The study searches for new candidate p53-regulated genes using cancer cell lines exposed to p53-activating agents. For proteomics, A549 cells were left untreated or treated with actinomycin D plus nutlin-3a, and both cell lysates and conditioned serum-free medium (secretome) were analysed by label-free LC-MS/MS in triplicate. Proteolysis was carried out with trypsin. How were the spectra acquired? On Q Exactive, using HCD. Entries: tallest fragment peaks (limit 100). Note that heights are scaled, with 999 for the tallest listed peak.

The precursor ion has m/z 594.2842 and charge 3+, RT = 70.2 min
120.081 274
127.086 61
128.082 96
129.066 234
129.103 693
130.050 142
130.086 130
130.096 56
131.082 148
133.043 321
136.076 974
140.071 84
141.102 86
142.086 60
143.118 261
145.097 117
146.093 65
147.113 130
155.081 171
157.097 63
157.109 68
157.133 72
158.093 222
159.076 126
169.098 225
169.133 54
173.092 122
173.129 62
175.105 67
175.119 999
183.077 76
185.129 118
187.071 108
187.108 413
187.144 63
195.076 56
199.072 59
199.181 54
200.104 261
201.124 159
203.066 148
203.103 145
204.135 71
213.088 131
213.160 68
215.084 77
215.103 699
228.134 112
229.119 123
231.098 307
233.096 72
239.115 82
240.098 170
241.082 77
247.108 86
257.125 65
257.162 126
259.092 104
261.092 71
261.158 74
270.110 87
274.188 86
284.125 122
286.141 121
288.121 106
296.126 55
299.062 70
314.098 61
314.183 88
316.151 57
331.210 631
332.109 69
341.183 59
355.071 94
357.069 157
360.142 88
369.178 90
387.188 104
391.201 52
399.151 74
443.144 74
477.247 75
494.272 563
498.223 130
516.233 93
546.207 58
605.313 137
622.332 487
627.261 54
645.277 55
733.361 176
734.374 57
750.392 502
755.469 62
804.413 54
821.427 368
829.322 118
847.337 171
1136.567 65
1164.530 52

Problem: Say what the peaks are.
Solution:
175.119	y1
274.188	y2
331.210	y3
494.272	y4
622.332	y5
750.392	y6
821.427	y7
1136.567	y10
215.103	b2
286.141	b3
387.188	b4
516.233	b5
645.277	b6
847.337	b8
157.109	y1-H2O
158.093	y1-NH3
257.162	y2-NH3
314.183	y3-NH3
477.247	y4-NH3
733.361	y6-NH3
369.178	b4-H2O
498.223	b5-H2O
627.261	b6-H2O
829.322	b8-H2O
187.108	a2
129.103	internal GV-CO
145.097	internal AT-CO
155.081	internal AT-H2O
157.097	internal GV
157.133	internal LA-CO
159.076	internal DA-CO
173.092	internal AT
185.129	internal LA
187.071	internal DA
200.104	internal AQ
201.124	internal DL-CO
203.066	internal SD
203.103	internal TE-CO
213.088	internal TE-H2O
229.119	internal DL
231.098	internal TE
241.082	internal EE-H2O
257.125	internal QQ
259.092	internal EE
270.110	internal DAT-H2O
288.121	internal DAT
314.098	internal ESD-H2O
316.151	internal SDL
332.109	internal ESD
360.142	internal TEE
136.076	imm. Y

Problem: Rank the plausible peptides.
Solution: VDATEESDLAQQYGVR (high)

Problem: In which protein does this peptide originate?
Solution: Protein disulfide-isomerase (P4HB, P07237), residues 82 to 97.

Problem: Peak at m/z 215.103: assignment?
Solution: m/z 215.103 is labelled b2, which refers to the first 2 residues (VD), charge 1+.

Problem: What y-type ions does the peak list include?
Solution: y1, y2, y3, y4, y5, y6, y7 and y10.

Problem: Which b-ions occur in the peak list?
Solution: b2, b3, b4, b5, b6 and b8.